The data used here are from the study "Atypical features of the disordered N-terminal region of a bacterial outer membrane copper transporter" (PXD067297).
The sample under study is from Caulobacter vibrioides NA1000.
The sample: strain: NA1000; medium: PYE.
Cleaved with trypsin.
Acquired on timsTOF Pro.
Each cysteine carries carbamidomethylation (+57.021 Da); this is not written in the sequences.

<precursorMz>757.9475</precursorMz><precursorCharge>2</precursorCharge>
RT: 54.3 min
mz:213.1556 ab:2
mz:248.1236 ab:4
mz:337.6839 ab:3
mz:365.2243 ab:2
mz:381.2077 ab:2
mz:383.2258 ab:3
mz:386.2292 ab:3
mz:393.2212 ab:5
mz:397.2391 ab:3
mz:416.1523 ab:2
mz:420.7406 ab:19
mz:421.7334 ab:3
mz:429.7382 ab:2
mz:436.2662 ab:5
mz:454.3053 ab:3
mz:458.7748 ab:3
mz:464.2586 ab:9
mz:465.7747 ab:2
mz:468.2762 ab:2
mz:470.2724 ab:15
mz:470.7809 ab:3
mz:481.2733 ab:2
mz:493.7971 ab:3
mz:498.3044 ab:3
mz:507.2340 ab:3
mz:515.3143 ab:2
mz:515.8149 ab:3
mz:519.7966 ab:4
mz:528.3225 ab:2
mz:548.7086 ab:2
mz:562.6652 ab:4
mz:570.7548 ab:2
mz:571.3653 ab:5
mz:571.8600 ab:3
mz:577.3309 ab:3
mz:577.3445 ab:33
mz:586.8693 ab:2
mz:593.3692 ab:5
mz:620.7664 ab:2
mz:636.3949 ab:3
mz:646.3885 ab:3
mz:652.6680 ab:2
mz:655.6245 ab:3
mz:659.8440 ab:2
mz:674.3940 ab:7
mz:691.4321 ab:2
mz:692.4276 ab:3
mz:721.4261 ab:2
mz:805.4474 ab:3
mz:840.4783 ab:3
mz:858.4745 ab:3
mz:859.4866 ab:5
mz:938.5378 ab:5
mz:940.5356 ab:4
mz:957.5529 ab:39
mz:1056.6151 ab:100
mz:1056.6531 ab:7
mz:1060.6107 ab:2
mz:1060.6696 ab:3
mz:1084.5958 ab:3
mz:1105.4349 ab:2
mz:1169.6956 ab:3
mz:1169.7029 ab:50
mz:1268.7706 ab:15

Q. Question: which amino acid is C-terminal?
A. D, that is, aspartate.

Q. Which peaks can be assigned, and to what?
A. 383.23 is internal-PSVV, 386.23 is b_8^2+, 393.22 is b_4, 420.74 is b_9-18^2+, 429.74 is b_9^2+, 436.27 is a_5, 464.26 is b_5, 470.27 is b_10-18^2+, 577.34 is b_6, 674.39 is b_7, 691.43 is b_14^2+, 840.48 is b_9-18, 858.47 is b_9, 938.54 is y_9, 957.55 is b_10, 1056.62 is b_11, 1169.70 is b_12, 1268.77 is b_13

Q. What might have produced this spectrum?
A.
1) ALHAALPPSVVLVLD (confidence 0.99)

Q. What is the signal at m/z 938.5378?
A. Ion y_9 is the peak at m/z 938.5378: the last 9 residues (PPSVVLVLD), charge 1+.

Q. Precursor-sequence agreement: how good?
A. Using the theoretical m/z of 757.9507, one obtains an error of -4.2 ppm.

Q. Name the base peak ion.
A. What appears at m/z 1056.6151 is b_11, namely the first 11 residues (ALHAALPPSVV), charge 1+.

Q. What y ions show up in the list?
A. y9.